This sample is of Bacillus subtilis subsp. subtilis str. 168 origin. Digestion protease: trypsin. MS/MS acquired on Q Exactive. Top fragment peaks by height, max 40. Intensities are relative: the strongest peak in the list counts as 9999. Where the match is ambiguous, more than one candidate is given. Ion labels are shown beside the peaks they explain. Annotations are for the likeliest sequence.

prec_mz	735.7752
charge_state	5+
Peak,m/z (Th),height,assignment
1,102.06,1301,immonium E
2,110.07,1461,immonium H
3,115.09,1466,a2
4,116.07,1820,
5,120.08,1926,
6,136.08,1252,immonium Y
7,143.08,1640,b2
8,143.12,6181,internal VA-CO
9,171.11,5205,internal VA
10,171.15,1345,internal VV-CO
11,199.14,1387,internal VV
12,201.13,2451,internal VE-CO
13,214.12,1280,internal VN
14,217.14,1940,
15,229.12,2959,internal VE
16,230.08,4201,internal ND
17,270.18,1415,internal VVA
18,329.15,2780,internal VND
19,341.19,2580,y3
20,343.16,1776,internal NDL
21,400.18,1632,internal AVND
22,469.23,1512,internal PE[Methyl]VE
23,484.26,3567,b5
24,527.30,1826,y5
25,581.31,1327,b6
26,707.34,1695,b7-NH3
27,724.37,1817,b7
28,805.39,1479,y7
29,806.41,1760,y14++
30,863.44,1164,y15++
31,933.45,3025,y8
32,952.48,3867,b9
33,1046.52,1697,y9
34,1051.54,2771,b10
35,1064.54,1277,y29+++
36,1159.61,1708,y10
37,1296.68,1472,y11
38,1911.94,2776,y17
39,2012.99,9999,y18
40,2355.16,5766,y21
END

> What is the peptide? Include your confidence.
#1 AALNNPE[Methyl]VEVVAVNDLTDANMLAHLLQYDSVHGK [85%]

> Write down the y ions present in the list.
y3, y5, y7, y8, y9, y10, y11, y14, y15, y17, y18, y21 and y29.

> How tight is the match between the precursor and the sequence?
The m/z calculates to 735.7755, so the error is -0.4 ppm.

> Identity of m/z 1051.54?
Peak m/z 1051.54 -> b10: the first 10 residues (AALNNPEVEV), charge 1+.